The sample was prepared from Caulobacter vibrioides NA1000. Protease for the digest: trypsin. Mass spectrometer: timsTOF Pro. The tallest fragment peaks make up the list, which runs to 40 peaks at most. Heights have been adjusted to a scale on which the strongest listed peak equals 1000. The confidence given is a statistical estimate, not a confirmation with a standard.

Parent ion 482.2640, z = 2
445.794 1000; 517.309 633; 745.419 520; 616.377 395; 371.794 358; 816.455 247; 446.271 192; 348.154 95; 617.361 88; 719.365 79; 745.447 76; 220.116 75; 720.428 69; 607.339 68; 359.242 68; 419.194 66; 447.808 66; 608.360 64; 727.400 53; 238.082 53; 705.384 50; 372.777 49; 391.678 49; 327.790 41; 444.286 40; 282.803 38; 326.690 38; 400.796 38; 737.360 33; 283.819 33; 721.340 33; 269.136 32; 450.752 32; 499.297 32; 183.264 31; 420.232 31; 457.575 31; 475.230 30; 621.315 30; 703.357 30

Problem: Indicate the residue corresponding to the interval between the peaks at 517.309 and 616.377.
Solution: A gap of 99.068 fits valine (V), residue mass 99.068.

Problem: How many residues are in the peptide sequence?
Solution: Residue count: 9.

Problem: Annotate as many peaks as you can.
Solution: 359.242 (y3 +AIR); 446.271 (y4 +S); 517.309 (y5 +A); 616.377 (y6 +V); 745.419 (y7 +E); 816.455 (y8 +A); 348.154 (b3 +FAE); 499.297 (y5-H2O)

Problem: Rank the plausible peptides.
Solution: FAEVASAIR [99%]

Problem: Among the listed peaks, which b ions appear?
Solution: b3.

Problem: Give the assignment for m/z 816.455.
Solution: The m/z 816.455 peak is y8, meaning the last 8 residues (AEVASAIR), charge 1+.

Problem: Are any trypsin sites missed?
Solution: No.